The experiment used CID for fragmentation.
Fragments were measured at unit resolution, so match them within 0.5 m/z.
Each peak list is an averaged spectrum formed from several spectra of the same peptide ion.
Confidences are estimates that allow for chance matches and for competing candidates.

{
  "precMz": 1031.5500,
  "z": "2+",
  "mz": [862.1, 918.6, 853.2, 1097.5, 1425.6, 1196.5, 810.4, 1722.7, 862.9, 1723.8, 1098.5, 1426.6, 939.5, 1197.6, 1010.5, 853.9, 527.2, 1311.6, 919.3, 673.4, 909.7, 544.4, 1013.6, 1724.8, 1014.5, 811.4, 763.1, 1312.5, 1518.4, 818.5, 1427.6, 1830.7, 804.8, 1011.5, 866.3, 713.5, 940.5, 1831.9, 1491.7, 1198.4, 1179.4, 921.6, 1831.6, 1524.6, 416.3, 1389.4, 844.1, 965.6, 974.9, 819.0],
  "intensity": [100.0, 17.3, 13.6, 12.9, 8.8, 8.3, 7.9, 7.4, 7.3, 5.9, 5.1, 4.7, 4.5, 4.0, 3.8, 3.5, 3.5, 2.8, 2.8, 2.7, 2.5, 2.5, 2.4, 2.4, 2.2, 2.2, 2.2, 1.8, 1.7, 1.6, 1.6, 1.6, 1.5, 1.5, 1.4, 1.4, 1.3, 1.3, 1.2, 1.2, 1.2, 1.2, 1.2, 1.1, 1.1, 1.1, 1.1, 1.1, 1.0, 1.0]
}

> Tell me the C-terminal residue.
It is arginine (R).

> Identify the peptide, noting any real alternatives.
ILIPTVNDVSAEHEQALGR
ID confidence: 0.99
Also possible: none in contention

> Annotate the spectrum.
416.3 y4
544.4 y5
673.4 y6
810.4 y7
939.5 y8
1010.5 y9
1097.5 y10
1196.5 y11
1311.6 y12
1425.6 y13
763.1 y14++
1722.7 y16
862.1 y16++
918.6 y17++
965.6 b9
527.2 y5-NH3
853.2 y16-H2O++
811.4 y7 M+1
940.5 y8 M+1
1011.5 y9 M+1
1098.5 y10 M+1
1197.6 y11 M+1
1312.5 y12 M+1
1426.6 y13 M+1
1723.8 y16 M+1

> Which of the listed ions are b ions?
b9.

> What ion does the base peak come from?
The ion observed at m/z 862.1 is y16++. It represents the last 16 residues (PTVNDVSAEHEQALGR), charge 2+.